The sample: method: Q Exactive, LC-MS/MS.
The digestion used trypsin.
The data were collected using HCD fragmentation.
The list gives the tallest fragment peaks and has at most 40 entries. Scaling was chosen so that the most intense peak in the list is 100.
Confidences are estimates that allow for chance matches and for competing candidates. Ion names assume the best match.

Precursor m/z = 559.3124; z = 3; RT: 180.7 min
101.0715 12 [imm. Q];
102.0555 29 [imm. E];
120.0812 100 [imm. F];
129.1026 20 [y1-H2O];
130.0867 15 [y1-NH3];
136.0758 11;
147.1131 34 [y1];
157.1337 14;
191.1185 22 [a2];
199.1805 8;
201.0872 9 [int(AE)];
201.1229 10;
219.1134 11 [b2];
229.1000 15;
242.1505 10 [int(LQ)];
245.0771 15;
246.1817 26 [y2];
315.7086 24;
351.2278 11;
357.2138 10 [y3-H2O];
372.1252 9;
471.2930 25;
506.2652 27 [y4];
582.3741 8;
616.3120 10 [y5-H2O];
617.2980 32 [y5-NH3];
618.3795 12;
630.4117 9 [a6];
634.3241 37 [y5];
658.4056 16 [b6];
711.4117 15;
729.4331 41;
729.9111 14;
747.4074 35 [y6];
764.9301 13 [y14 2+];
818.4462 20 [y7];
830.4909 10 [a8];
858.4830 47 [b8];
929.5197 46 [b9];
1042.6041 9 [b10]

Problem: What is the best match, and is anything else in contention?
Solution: FAIRGLAEALQMEVK, secure